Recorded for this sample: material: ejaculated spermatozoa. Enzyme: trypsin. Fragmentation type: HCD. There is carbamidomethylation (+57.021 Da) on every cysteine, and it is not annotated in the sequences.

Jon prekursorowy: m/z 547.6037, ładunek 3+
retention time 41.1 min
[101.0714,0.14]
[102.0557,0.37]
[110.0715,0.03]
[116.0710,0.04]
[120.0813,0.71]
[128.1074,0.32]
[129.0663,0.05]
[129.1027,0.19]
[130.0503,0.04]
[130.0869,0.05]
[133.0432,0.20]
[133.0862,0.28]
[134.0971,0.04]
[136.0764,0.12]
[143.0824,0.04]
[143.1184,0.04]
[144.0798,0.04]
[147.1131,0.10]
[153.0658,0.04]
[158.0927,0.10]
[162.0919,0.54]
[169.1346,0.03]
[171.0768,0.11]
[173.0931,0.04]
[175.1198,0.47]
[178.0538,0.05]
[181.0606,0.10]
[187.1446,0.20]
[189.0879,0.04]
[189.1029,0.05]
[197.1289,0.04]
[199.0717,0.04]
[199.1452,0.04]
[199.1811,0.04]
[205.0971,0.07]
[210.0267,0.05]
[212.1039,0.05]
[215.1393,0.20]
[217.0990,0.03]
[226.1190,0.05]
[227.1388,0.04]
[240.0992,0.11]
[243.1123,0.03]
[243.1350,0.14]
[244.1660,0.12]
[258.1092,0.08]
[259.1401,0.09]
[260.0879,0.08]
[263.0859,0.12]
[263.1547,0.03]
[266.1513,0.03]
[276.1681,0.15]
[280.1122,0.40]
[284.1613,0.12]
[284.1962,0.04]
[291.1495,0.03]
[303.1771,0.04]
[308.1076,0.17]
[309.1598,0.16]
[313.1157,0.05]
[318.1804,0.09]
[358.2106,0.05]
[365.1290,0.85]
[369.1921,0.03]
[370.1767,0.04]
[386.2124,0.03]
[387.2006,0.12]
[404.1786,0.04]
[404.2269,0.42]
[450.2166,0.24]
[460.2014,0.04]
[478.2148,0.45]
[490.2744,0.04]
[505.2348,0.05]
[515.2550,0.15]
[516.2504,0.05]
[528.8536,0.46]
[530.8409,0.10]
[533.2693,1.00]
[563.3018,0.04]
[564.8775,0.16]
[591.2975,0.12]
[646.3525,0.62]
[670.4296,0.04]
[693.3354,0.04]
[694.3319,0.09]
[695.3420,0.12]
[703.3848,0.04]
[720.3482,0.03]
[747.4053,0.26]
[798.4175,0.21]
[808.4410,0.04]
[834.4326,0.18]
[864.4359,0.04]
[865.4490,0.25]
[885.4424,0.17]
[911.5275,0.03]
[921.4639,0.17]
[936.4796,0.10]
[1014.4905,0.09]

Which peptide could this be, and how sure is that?
CFGLIESSTLEQTR [very high]

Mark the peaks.
mz,ion
101.0714,imm. Q
102.0557,imm. E
120.0813,imm. F
133.0432,a1
158.0927,y1-NH3
171.0768,int ST-H2O
175.1198,y1
187.1446,int TL-CO
189.0879,int ST
197.1289,int TL-H2O
205.0971,int FG
215.1393,int TL
240.0992,int EQ-H2O
243.1350,int IE
258.1092,int EQ
259.1401,y2-NH3
276.1681,y2
280.1122,a2
284.1962,int GLI
308.1076,b2
318.1804,int FGL
365.1290,b3
386.2124,y3-H2O
387.2006,y3-NH3
404.2269,y3
450.2166,a4
460.2014,b4-H2O
478.2148,b4
515.2550,y4-H2O
533.2693,y4
563.3018,a5
591.2975,b5
646.3525,y5
720.3482,b6
747.4053,y6
834.4326,y7
921.4639,y8